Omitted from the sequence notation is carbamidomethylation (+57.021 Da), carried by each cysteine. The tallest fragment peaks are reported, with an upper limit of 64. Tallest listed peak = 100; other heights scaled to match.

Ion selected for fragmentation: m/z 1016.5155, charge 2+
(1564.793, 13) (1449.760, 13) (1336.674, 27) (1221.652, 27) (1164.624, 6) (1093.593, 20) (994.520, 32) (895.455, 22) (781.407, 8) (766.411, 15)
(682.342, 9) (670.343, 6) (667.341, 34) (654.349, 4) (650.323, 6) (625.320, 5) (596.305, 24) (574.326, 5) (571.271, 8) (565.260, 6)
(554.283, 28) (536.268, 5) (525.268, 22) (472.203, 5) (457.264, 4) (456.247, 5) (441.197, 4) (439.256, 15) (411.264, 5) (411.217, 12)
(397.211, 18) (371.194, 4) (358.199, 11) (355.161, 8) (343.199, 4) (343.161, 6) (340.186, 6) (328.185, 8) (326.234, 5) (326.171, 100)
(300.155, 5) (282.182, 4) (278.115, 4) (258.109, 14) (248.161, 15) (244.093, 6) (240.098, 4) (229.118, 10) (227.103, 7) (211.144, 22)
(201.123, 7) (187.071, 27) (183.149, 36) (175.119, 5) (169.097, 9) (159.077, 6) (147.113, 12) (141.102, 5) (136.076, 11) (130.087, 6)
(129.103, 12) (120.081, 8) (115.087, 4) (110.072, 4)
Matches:
* GEAPLDLN(+0.98)GAVVEVAANYTK, confident
Elemental formula: C89H142N22O32 | Precursor mass error: +0.2 ppm | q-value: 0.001
Peak annotations: 129.103 (y1-H2O) | 130.087 (y1-NH3) | 136.076 (imm. Y) | 141.102 (int AP-CO) | 147.113 (y1) | 159.077 (a2) | 169.097 (int AP) | 183.149 (int PL-CO) | 187.071 (b2) | 201.123 (int LD-CO) | 211.144 (int PL) | 229.118 (int LD) | 240.098 (b3-H2O) | 244.093 (int N(+0.98)GA) | 248.161 (y2) | 258.109 (b3) | 278.115 (int NY) | 282.182 (int APL) | 300.155 (int EVA) | 326.171 (int PLD) | 328.185 (int VVE) | 343.161 (int N(+0.98)GAV) | 355.161 (b4) | 371.194 (int EVAA) | 397.211 (int APLD) | 439.256 (int PLDL) | 525.268 (y4) | 554.283 (int PLDLN(+0.98)) | 565.260 (b6-H2O) | 596.305 (y5) | 667.341 (y6) | 766.411 (y7) | 895.455 (y8) | 994.520 (y9) | 1093.593 (y10) | 1164.624 (y11) | 1221.652 (y12) | 1336.674 (y13) | 1449.760 (y14) | 1564.793 (y15)

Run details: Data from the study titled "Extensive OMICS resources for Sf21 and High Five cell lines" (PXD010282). Species in the dataset: Spodoptera frugiperda and Trichoplusia ni. Proteins were proteolysed with trypsin. The peak lists were processed by MaxQuant, which moves fragments of known charge to their 1+ m/z.